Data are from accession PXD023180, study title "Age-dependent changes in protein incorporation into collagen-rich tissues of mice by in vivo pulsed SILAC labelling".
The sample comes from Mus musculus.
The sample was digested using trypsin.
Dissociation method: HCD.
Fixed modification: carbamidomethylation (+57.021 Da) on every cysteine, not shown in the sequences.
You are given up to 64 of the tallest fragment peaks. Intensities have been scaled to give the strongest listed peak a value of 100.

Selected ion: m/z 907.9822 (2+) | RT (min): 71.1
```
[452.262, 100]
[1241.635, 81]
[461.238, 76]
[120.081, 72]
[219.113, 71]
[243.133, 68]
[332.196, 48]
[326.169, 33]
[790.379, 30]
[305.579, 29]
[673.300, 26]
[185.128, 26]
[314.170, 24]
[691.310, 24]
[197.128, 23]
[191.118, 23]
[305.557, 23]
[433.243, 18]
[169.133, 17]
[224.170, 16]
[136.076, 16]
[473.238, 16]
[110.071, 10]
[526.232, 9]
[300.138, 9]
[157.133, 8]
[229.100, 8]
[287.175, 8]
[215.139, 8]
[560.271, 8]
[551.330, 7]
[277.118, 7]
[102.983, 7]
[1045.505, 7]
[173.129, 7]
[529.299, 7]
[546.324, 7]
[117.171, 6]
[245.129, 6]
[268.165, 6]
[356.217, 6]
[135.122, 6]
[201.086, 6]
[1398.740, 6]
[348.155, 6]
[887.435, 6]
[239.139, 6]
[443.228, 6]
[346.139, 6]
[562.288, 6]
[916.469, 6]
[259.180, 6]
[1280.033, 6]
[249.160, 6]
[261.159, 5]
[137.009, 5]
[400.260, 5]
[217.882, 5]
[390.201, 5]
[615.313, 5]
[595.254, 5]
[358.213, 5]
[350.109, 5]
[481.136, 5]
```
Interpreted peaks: 120.081 imm(F), 135.122 y1-H2O, 157.133 int(AL-CO), 169.133 int(PV-CO), 185.128 int(AL), 191.118 a2, 197.128 int(PV), 215.139 int(LE-CO), 219.113 b2, 224.170 y2, 229.100 int(PM), 243.133 int(LE), 277.118 int(EF), 300.138 int(PMA), 314.170 int(ALE), 326.169 int(PVE), 332.196 b3, 356.217 int(LEI), 433.243 a4, 443.228 b4-H2O, 452.262 y4, 461.238 b4, 473.238 int(PVEF), 551.330 y5, 560.271 int(PVEFS), 691.310 int(PVEFSM), 916.469 y8, 1045.505 y9, 1241.635 y11
Possible sequences:
#1 FALEIPVEFSMVPMAK(+6) | almost certain
Modifications: a heavy SILAC label on K16 | Calculated monoisotopic mass: 1813.9454 Da | Precursor mass error: +2.5 ppm | Matched intensity: 73% | Backbone bonds with an ion: 9 of 15 | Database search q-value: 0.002 | Neutral mass: 1813.950 Da | Order not shown by the fragments: F1-A2, P6-V7, F9-M11, P13-M14, A15-K16